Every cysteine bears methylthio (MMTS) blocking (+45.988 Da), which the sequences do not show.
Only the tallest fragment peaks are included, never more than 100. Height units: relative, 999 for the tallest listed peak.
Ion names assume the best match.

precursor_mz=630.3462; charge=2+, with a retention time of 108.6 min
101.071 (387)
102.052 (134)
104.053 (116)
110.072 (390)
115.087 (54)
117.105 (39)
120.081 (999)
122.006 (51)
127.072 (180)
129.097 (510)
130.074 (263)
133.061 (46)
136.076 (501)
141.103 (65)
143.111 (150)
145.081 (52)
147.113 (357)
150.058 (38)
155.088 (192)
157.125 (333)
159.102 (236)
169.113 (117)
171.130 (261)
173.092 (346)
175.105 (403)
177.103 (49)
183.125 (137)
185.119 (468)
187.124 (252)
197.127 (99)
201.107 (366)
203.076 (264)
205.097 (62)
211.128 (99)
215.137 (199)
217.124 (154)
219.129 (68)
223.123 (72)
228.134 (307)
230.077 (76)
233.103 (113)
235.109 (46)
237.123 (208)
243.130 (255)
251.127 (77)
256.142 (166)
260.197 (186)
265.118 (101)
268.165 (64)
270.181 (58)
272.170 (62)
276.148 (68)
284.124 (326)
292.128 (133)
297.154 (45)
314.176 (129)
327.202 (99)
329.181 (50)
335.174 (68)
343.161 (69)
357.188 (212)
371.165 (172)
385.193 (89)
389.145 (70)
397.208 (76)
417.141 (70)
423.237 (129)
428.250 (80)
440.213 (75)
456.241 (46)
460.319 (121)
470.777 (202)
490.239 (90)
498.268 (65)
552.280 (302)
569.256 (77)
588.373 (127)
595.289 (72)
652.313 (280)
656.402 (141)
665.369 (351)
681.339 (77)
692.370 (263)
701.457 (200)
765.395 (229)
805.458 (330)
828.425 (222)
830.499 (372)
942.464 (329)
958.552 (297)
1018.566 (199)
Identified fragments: 147.113 [y1 +K]; 260.197 [y2 +I]; 460.319 [y4 +SL]; 588.373 [y5 +Q]; 701.457 [y6 +I]; 830.499 [y7 +E]; 958.552 [y8 +Q]; 470.777 [y8-H2O(2+)]; 284.124 [b3-H2O]; 101.071 [Imm-Q]
Possible identities:
#1 DSVQEIQSLIK [fairly high]
Formula: C54H94N14O20
Precursor mass error: +0.8 ppm
Intensity explained: 16%
Cleavages seen: 7 of 10
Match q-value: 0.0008
Taxon: Gallus gallus
Residues whose order the peaks leave open: D1-V3, S8-L9

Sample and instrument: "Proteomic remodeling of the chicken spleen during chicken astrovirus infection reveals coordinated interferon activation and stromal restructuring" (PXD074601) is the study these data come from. Source organism: Gallus gallus. Recorded for this sample: strain: specific-pathogen-free White Leghorn; material: spleen; time: 4 days post-infection. Cleaved with trypsin. The mass spectrometer used for acquisition was Q Exactive.